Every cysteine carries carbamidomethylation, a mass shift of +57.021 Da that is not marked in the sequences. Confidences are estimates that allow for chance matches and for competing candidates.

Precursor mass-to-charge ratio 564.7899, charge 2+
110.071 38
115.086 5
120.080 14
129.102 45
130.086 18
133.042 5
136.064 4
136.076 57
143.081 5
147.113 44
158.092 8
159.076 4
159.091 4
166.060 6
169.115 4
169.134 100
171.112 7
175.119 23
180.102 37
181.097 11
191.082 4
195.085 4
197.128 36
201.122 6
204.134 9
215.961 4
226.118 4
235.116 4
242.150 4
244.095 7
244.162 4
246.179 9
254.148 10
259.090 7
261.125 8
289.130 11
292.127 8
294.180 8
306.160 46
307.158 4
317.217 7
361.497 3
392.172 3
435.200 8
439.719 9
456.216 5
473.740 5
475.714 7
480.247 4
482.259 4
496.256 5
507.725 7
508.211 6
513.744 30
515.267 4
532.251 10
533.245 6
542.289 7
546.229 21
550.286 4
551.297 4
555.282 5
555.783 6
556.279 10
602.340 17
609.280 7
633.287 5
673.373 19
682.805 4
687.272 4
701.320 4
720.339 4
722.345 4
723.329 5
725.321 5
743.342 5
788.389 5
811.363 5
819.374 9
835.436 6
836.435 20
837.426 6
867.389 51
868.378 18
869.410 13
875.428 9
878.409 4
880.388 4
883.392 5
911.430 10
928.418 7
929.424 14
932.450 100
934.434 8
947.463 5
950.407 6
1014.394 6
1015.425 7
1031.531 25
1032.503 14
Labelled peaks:
129.102,y1-H2O
130.086,y1-NH3
133.042,immonium C(cam)
147.113,y1
169.134,a2
197.128,b2
246.179,y2
254.148,b3
456.216,b5
555.783,p-H2O^2
556.279,p-NH3^2
602.340,y5
673.373,y6
788.389,y7
875.428,y8
883.392,b9
932.450,y9
1031.531,y10
Shortlist:
* PVGSDAPCVVK 99%
Molecular formula: C48H81N13O16S
Theoretical neutral mass: 1127.5645 Da
Error: +0.7 ppm
Bonds covered: 8 of 10
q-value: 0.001
Source protein: Serine/threonine-protein kinase VRK1 (Vrk1, Q80X41)
Position in protein: 61-71
Species: Mus musculus
Measured neutral mass: 1127.565 Da

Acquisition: The sample originates from Mus musculus. The sample: material: primary myoblasts; genotype: floxed control (Tnf flox); time: 2 days differentiation; extract: nuclear protein fraction. Digested with trypsin. Run on Orbitrap Exploris 480, fragmented with HCD.